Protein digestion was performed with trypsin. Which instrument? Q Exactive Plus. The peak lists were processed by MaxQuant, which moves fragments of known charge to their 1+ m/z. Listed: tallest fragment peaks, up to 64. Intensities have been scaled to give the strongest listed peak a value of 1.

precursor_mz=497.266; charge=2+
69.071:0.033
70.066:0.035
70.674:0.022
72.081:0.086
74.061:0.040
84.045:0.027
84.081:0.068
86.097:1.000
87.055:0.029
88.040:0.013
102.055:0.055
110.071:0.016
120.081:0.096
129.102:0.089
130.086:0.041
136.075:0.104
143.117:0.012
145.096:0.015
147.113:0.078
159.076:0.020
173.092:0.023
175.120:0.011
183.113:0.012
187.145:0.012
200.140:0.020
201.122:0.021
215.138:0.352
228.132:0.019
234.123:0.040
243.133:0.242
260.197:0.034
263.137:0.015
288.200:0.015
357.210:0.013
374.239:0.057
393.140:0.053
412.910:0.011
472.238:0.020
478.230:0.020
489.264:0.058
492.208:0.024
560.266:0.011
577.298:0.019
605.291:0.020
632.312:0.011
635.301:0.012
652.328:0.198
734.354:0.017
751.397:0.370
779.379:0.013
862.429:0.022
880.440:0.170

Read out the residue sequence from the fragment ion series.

The precursor has m/z 497.266 and charge 2+, which gives a neutral mass of 992.517 Da.

From the C-terminus, the y series, with water plus one proton (19.018) as its origin:
y1 147.113: +128.095 = K
y2 260.197: +113.084 = L/I
y3 374.239: +114.042 = N
y4 489.264: +115.025 = D
y5 652.328: +163.064 = Y
y6 751.397: +99.069 = V
y7 880.440: +129.043 = E
Spacing between the final y ion and MH+: 113.08 = L/I

We match the spectrum to IEVYDNLK, calculated mass 992.518 Da. Note that the steps do not separate L from I.

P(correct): 99%
Interpreted peaks: V immonium = 72.081; E-H2O immonium = 84.045; K-NH3 immonium = 84.081; L/I immonium = 86.097; N immonium = 87.055; D immonium = 88.040; E immonium = 102.055; y1-H2O+ = 129.102; y1-NH3+ = 130.086; Y immonium = 136.075; y1+ = 147.113; int. NL-CO = 200.140; a2+ = 215.138; int. NL = 228.132; b2+ = 243.133; y2+ = 260.197; int. VY = 263.137; y3-NH3+ = 357.210; y3+ = 374.239; int. YDN = 393.140; y4-NH3+ = 472.238; y4+ = 489.264; int. VYDN = 492.208; y5-NH3+ = 635.301; y5+ = 652.328; y6+ = 751.397; y7-H2O+ = 862.429; y7+ = 880.440